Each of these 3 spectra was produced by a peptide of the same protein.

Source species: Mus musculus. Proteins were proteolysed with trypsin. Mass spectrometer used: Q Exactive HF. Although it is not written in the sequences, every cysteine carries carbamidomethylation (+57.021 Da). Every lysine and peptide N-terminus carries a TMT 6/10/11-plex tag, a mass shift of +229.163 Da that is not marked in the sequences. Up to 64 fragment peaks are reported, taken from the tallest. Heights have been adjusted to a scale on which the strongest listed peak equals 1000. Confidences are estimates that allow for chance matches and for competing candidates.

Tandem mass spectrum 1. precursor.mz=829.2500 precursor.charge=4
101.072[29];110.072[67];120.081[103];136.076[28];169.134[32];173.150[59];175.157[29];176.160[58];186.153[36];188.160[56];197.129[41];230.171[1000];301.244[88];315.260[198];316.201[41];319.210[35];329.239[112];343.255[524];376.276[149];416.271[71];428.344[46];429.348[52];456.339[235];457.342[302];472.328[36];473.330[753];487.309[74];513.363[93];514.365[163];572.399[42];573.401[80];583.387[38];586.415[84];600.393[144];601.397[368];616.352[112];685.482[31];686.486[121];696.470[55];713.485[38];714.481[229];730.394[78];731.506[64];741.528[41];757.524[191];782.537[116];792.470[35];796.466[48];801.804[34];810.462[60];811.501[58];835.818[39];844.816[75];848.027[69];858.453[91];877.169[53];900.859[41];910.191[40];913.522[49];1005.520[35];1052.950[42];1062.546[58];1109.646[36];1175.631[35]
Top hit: VSAENQFGISKPLKSEEPVIPK
Estimated confidence: 99%
Fragment ions: 230.17 (tag ion); 473.33 (y2); 376.28 (y1); 782.54 (y5); 329.24 (b1); 616.35 (b4); 120.08 (Imm-F); 858.45 (b6); 301.24 (a1); 586.42 (y3); 730.39 (b5); 844.82 (b17^3); 487.31 (b3); 416.27 (b2); 848.03 (y11^2); 810.46 (b11^2); 1062.55 (b8); 877.17 (b18^3); 913.52 (int. PLKSEE); 910.19 (b19^3); 1109.65 (y8-H2O); 1175.63 (b9); 1005.52 (b7); 801.80 (b16^3); 685.48 (y4); 101.07 (Imm-Q)

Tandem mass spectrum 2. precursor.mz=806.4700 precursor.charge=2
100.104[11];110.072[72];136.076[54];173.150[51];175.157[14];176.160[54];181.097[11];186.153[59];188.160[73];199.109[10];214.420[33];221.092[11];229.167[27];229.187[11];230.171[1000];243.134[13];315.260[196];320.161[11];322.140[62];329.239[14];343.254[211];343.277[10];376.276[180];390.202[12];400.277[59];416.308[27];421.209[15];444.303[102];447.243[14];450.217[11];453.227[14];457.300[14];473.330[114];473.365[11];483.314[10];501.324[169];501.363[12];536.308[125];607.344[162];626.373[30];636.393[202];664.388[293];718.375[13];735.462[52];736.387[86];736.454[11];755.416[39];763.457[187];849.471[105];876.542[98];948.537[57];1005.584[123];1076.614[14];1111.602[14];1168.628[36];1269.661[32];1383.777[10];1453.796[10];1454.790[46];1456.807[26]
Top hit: LTGYVLEACK
Estimated confidence: 99%
Fragment ions: 230.17 (tag ion); 664.39 (b4); 343.25 (b1); 636.39 (a4); 315.26 (a1); 763.46 (b5); 376.28 (y1); 501.32 (b3); 607.34 (y3); 536.31 (y2); 1005.58 (b7); 473.33 (a3); 849.47 (y5); 444.30 (b2); 876.54 (b6); 736.39 (y4); 322.14 (int. TGY); 948.54 (y6); 136.08 (Imm-Y); 735.46 (a5); 1168.63 (y8); 1269.66 (y9); 416.31 (a2); 421.21 (int. TGYV); 1111.60 (y7); 1076.61 (b8); 718.38 (y4-H2O); 243.13 (int. LE); 221.09 (int. GY); 320.16 (int. GYV); 483.31 (b3-H2O)

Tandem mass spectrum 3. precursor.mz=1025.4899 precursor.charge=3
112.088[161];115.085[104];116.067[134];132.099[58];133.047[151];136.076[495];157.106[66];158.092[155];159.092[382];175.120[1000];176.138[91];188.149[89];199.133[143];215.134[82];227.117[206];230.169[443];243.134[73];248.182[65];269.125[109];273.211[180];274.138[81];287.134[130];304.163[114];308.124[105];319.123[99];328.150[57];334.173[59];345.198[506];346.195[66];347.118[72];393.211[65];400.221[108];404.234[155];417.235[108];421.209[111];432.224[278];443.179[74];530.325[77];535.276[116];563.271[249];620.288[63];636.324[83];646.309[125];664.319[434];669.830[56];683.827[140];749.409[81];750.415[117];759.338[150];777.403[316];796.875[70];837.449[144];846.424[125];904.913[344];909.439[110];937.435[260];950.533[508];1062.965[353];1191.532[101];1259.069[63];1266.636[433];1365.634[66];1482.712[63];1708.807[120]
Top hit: DSMTLCWSRPETDGGSDISGYIIER
Estimated confidence: 99%
Fragment ions: 175.12 (y1); 950.53 (y8); 345.20 (b1); 136.08 (Imm-Y); 230.17 (tag ion); 664.32 (b4); 1266.64 (y12); 159.09 (Imm-W); 1062.97 (b17^2); 904.91 (b13^2); 777.40 (b5); 937.44 (b6); 563.27 (b3); 112.09 (Imm-R-NH3); 158.09 (y1-NH3); 404.23 (a2); 837.45 (y7); 683.83 (b9^2); 287.13 (y2-NH3); 646.31 (b4-H2O); 1708.81 (y16); 750.42 (y6); 535.28 (a3); 304.16 (y2); 421.21 (int. ISGY); 909.44 (a6); 400.22 (y3-NH3); 308.12 (int. SGY); 1191.53 (b20^2); 319.12 (int. CW-CO); 636.32 (a4); 749.41 (a5); 443.18 (int. PETD); 243.13 (int. IE); 347.12 (int. CW); 796.88 (b11^2); 1365.63 (y24^2); 1482.71 (y14); 328.15 (int. PET)

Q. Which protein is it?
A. Titin (Ttn, A2ASS6).